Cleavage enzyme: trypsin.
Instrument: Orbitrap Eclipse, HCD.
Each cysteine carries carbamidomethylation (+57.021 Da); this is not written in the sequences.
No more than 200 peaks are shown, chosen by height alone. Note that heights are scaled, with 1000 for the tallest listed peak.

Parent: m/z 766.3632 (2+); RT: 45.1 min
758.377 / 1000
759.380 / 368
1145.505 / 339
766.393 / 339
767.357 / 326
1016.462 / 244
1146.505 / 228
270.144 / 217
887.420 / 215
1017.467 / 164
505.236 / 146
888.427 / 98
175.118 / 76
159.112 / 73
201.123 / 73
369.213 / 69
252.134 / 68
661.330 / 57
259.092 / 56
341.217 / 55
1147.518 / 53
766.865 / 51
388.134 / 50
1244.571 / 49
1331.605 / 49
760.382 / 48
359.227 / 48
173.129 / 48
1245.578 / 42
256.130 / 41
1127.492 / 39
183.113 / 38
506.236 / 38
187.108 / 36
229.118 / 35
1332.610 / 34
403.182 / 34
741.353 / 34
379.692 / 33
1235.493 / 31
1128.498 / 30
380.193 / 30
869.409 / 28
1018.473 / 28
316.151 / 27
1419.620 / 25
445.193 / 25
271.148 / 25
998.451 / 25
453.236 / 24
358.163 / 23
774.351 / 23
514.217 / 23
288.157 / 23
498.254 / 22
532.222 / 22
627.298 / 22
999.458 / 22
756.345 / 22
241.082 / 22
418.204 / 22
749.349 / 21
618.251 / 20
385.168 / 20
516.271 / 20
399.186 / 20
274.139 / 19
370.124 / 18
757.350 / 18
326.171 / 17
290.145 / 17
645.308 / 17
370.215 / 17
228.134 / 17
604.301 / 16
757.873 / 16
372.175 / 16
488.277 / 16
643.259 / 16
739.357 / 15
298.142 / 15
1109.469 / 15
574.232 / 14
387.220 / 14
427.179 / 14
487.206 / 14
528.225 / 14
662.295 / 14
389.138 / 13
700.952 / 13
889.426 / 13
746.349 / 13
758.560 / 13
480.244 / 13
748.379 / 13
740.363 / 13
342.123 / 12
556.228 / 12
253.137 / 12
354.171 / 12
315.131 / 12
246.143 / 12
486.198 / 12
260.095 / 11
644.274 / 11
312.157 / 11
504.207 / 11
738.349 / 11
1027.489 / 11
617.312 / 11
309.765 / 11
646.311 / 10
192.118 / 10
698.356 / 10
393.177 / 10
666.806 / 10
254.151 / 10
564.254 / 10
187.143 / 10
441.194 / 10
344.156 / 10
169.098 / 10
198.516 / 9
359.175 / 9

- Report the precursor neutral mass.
  It is 1530.712 Da, since (m/z − 1.00728) × 2 gives that value.

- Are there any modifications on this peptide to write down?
  No, none to report.

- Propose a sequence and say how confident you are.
  LSSVEEEPGVSQDR
Certainty: 99%
Other candidates: none

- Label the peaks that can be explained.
  y1 +R = 175.118 | y2 +D = 290.145 | y3 +Q = 418.204 | y4 +S = 505.236 | y5 +V = 604.301 | y6 +G = 661.330 | y7 +P = 758.377 | y7++ = 379.692 | y8 +E = 887.420 | y9 +E = 1016.462 | y10 +E = 1145.505 | y11 +V = 1244.571 | y12 +S = 1331.605 | b2 +LS = 201.123 | b3 +S = 288.157 | b4 +V = 387.220 | b6 +EE = 645.308 | b7 +E = 774.351 | b10 +PGV = 1027.489 | y7-NH3 = 741.353 | y8-H2O = 869.409 | y9-H2O = 998.451 | y10-H2O = 1127.492 | y10-H2O++ = 564.254 | b2-H2O = 183.113 | b3-H2O = 270.144 | b4-H2O = 369.213 | b5-H2O = 498.254 | b6-H2O = 627.298 | b7-H2O = 756.345 | a2 = 173.129 | a4 = 359.227 | a6 = 617.312 | int. SV-CO = 159.112 | int. SV-H2O = 169.098 | int. SV = 187.108 | int. VE = 229.118 | int. EE-H2O = 241.082 | int. PGV = 254.151 | int. SSV-H2O = 256.130 | int. EE = 259.092 | int. SSV = 274.139 | int. SVE = 316.151 | int. VEE = 358.163 | int. EEE-H2O = 370.124 | int. EEE = 388.134 | int. SSVE = 403.182 | int. SVEE = 445.193 | int. VEEE = 487.206 | int. EE 13C = 260.095 | b3-H2O 13C = 271.148 | b4-H2O 13C = 370.215 | y7++ 13C = 380.193 | int. EEE 13C = 389.138 | y4 13C = 506.236 | b6 13C = 646.311 | b7-H2O 13C = 757.350 | y7 13C = 759.380 | y7 13C2 = 760.382 | y8 13C = 888.427 | y8 13C2 = 889.426 | y9-H2O 13C = 999.458 | y9 13C = 1017.467 | y9 13C2 = 1018.473 | y10-H2O 13C = 1128.498 | y10 13C = 1146.505 | y10 13C2 = 1147.518 | y11 13C = 1245.578 | y12 13C = 1332.610

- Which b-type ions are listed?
  b2, b3, b4, b6, b7 and b10.

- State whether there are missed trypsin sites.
  No, none.